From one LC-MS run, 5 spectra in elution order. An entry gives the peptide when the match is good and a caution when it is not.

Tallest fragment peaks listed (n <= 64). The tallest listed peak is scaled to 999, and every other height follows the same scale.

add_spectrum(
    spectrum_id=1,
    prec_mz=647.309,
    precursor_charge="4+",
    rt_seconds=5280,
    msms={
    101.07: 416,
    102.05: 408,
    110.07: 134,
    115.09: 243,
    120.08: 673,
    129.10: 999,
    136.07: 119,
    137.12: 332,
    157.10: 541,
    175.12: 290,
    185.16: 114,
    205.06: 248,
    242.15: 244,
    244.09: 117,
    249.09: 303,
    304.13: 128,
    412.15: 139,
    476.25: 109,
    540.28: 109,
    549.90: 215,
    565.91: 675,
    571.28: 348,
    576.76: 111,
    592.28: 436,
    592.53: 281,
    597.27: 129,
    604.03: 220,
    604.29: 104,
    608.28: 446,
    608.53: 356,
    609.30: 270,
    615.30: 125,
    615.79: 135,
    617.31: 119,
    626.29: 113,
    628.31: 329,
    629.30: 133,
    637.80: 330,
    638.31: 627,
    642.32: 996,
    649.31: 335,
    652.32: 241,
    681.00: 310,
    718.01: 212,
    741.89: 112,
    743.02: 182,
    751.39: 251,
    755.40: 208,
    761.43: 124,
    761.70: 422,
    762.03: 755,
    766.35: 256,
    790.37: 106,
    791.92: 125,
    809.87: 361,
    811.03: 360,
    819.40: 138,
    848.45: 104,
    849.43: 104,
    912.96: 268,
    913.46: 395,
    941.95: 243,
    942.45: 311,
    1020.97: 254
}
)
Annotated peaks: {"Imm-Q": 101.07, "Imm-E": 102.05, "Imm-H": 110.07, "a2": 129.10, "b2": 157.10, "y1": 175.12, "b3": 304.13, "y22++++": 608.28, "y22++++ isotope": 608.53, "y15+++": 609.30, "y10++": 617.31, "y16+++": 628.31, "y18+++": 681.00, "y21+++": 761.70, "y21+++ isotope": 762.03, "b22+++": 766.35, "y6": 819.40, "y15++": 913.46, "y16++": 941.95, "y16++ isotope": 942.45, "y18++": 1020.97}
Best match: GVM(ox)GGQSAGPQHTEAETIQKLC(cam)DR
Chance of being right: 90%
PTMs: oxidation on M3 and carbamidomethylation on C22 | Elemental formula: C104H172N34O39S2 | Theoretical neutral mass: 2585.1962 Da | Protein match: General vesicular transport factor p115 (USO1, O60763) | Position in protein: 6-29

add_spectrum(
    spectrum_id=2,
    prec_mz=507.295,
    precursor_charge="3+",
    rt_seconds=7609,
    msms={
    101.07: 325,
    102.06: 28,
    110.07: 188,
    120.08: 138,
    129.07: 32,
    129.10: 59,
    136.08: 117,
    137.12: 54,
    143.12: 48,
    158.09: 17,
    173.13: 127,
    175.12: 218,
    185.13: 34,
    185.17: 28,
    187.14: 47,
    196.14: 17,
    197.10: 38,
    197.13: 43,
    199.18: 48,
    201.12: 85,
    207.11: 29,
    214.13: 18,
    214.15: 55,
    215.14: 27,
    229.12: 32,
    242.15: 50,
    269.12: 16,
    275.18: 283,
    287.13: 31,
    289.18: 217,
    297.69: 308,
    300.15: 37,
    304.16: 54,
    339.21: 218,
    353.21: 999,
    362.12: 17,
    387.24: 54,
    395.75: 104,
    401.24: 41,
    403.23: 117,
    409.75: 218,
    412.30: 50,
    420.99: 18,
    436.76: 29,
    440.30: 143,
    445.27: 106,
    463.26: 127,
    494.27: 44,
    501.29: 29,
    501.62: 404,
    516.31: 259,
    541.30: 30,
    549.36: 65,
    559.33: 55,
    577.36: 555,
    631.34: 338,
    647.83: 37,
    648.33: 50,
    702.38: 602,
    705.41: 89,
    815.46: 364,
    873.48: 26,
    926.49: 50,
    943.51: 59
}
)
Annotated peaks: {"Imm-Q": 101.07, "Imm-E": 102.06, "Imm-H": 110.07, "y1-NH3": 158.09, "y1": 175.12, "internal LA": 185.13, "b2-NH3": 197.10, "internal DL-CO": 201.12, "b2": 214.13, "internal QL-CO": 214.15, "internal DL": 229.12, "internal QL": 242.15, "y2-NH3": 287.13, "b5++": 289.18, "internal LAD": 300.15, "y2": 304.16, "b6++": 353.21, "b7-NH3++": 401.24, "y3": 403.23, "b7++": 409.75, "a4": 412.30, "b8-NH3++": 436.76, "b4": 440.30, "b8++": 445.27, "y8-H2O++": 463.26, "b9-NH3++": 494.27, "precursor-H2O+++": 501.29, "precursor-NH3+++": 501.62, "y4": 516.31, "a5": 549.36, "b10++": 559.33, "b5": 577.36, "y5": 631.34, "y6": 702.38, "b6": 705.41, "y7": 815.46, "y8-NH3": 926.49, "y8": 943.51}
Best match: GRLLHQLADLVER
Chance of being right: 99%
PTMs: none | Elemental formula: C66H114N22O19 | Theoretical neutral mass: 1518.8631 Da | Protein match: Retinaldehyde dehydrogenase 3 (ALDH1A3, P47895) | Position in protein: 97-109

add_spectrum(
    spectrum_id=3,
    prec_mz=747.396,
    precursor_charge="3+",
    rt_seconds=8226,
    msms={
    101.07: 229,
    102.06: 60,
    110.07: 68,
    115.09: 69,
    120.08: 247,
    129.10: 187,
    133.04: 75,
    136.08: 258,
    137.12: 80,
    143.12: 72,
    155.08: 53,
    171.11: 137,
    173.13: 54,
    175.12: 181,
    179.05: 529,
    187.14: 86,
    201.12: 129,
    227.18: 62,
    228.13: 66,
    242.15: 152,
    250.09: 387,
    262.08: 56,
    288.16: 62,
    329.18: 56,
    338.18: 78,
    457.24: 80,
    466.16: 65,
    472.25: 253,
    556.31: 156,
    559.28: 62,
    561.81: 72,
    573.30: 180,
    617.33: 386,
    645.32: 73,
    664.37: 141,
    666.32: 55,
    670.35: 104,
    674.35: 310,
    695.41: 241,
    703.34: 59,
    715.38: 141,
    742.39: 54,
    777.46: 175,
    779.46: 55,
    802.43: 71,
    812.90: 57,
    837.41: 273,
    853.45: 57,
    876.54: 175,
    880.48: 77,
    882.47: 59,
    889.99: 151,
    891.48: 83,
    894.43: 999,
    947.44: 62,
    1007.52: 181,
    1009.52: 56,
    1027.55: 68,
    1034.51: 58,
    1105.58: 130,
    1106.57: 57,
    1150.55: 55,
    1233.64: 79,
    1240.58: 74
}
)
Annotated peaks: {"Imm-Q": 101.07, "Imm-E": 102.06, "Imm-H": 110.07, "Imm-Y": 136.08, "a2": 143.12, "b2": 171.11, "y1": 175.12, "internal LI": 227.18, "b3": 228.13, "internal QL": 242.15, "y4": 472.25, "y10-H2O++": 559.28, "y5": 573.30, "b12++": 617.33, "b7": 664.37, "y6": 674.35, "b8": 777.46, "y7": 837.41, "b9": 876.54, "y8": 894.43, "y9": 1007.52, "b11": 1105.58, "b12": 1233.64}
Best match: IGGSVHLIVN(deam)NQLGYTTPAER
Chance of being right: 50%
Runners-up: IGGSVHLIVNN(deam)QLGYTTPAER - 40%; IGGSVHLIVNNQ(deam)LGYTTPAER - 10%
The doubt is over which residue is modified.
Protein match: 2-oxoadipate dehydrogenase complex component E1 (DHTKD1, Q96HY7) | Position in protein: 356-376

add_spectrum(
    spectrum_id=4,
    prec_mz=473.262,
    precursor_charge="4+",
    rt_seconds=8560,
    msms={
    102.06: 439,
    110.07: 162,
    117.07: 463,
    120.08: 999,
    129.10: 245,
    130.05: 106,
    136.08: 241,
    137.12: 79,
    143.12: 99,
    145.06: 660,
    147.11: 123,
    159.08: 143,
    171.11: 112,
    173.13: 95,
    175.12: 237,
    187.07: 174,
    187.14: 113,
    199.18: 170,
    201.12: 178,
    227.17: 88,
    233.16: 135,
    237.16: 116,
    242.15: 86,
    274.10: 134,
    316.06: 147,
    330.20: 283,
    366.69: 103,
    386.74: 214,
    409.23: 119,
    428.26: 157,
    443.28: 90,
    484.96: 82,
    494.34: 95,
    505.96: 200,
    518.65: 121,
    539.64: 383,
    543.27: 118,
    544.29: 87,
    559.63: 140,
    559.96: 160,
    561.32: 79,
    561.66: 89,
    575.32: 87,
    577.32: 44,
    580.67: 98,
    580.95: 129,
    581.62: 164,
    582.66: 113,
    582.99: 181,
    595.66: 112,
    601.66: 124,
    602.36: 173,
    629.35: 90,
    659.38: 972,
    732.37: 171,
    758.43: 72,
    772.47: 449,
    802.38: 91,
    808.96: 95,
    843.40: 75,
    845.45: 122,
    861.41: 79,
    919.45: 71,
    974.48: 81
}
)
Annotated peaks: {"Imm-E": 102.06, "a2": 117.07, "internal LG-CO": 143.12, "b2": 145.06, "internal GE-CO": 159.08, "internal LG": 171.11, "internal TV-CO": 173.13, "y1": 175.12, "internal GE": 187.07, "internal LL-CO": 199.18, "internal TV": 201.12, "internal LL": 227.17, "y4++": 237.16, "b3": 274.10, "y6++": 330.20, "y7++": 386.74, "y8++": 443.28, "y13+++": 505.96, "y14+++": 539.64, "y15+++": 582.66, "y15+++ isotope": 582.99, "y16+++": 601.66, "y5": 602.36, "y6": 659.38, "y13++": 758.43, "y7": 772.47, "y14++": 808.96}
Best match: SGETVRLM(ox)DLLGEGLKR
Chance of being right: 99%
PTMs: oxidation on M8 | Elemental formula: C79H140N24O27S | Theoretical neutral mass: 1889.0040 Da | Protein match: Arginine--tRNA ligase, cytoplasmic (RARS1, P54136) | Position in protein: 456-472

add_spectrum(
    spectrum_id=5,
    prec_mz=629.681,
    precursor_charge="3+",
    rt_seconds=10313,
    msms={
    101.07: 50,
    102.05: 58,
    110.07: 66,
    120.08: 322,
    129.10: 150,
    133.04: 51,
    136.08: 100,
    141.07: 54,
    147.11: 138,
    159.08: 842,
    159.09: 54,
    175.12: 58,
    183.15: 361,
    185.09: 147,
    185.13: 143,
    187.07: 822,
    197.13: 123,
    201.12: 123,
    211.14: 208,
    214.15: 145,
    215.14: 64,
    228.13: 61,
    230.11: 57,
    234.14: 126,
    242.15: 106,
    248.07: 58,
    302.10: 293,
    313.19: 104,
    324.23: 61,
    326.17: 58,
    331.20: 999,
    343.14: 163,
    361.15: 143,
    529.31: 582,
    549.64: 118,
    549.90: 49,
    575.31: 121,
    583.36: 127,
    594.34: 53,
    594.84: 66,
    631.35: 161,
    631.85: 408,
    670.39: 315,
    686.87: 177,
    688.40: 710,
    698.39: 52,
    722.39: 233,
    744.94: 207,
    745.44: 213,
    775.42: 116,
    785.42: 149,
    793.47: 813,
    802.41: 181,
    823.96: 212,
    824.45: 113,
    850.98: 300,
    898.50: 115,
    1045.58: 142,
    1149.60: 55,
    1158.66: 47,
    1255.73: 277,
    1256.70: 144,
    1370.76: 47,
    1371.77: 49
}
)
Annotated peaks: {"Imm-E": 102.05, "y1-H2O": 129.10, "Imm-Y": 136.08, "y1": 147.11, "a2": 159.08, "internal PI-CO": 183.15, "internal PS": 185.09, "b2": 187.07, "internal VP": 197.13, "internal IS": 201.12, "internal PI": 211.14, "y2": 234.14, "b3": 302.10, "y3-H2O": 313.19, "internal PIL": 324.23, "internal DPI": 326.17, "y3": 331.20, "y14+++": 529.31, "y10++": 575.31, "y11++": 631.85, "y12++": 688.40, "y13++": 744.94, "y13++ isotope": 745.44, "y14++": 793.47, "y15++": 850.98}
Best match: DADPILISLREAYVPSK
Chance of being right: 99%
PTMs: none | Elemental formula: C85H139N21O27 | Theoretical neutral mass: 1886.0149 Da | Protein match: Coronin-1B (CORO1B, Q9BR76) | Position in protein: 384-400

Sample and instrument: The origin of the sample is Homo sapiens. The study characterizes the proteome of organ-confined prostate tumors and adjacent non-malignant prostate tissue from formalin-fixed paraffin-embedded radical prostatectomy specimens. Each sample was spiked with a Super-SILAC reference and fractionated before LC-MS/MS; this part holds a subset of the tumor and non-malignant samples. FFPE tissue protein extraction, Super-SILAC heavy reference spike-in, FASP digestion, strong anion exchange (SAX) fractionation into six fractions, LC-MS/MS on Q Exactive. Recorded for this sample: material: prostate tissue (FFPE radical prostatectomy); extract: whole cell protein extract, SAX fractionated; method: Super-SILAC spike-in reference, Q Exactive. Protease: trypsin. Fragmentation type: HCD.